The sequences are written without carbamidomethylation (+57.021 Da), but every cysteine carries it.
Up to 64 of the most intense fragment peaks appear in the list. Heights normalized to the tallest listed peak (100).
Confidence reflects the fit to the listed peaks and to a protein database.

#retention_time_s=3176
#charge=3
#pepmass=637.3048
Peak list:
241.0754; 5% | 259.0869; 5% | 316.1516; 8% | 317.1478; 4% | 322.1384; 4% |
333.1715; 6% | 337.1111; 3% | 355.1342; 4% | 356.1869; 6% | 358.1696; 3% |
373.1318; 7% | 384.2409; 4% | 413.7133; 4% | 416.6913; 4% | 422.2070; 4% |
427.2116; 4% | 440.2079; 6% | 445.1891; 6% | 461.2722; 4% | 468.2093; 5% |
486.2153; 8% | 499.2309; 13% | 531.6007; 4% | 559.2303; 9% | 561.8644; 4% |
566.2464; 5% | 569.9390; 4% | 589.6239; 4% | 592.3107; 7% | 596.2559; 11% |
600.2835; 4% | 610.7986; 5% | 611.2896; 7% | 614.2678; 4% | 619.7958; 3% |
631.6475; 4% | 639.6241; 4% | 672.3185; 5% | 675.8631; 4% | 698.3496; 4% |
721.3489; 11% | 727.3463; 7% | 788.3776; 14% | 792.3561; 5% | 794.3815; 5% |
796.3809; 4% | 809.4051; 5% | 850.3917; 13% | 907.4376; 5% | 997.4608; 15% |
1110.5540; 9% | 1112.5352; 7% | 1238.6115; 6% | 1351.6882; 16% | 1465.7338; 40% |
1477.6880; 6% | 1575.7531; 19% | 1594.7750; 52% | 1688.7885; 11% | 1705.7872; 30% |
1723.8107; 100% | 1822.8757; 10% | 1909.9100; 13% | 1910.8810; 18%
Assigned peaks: 333.1715 is y3 | 461.2722 is y4 | 592.3107 is y5 | 721.3489 is y6 | 850.3917 is y7 | 997.4608 is y8 | 499.2309 is y8++ | 1110.5540 is y9 | 1238.6115 is y10 | 619.7958 is y10++ | 1351.6882 is y11 | 1465.7338 is y12 | 1594.7750 is y13 | 1723.8107 is y14 | 1822.8757 is y15 | 316.1516 is b3 | 445.1891 is b4 | 559.2303 is b5 | 672.3185 is b6 | 416.6913 is y7-H2O++ | 610.7986 is y10-H2O++ | 611.2896 is y10-NH3++ | 1705.7872 is y14-H2O | 1688.7885 is b14-H2O | 631.6475 is p-NH3+++ | 1909.9100 is p | 373.1318 is internal EEN | 486.2153 is internal EENL
Proposed sequence: SVEENLQLFEEMKEGK
How sure: very strong
Mods: none
Calculated mass: 1908.9139 Da
Matched intensity: 67%
Bond coverage: 13 of 15
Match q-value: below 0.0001
Neutral mass: 1908.893 Da

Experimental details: Digested with trypsin.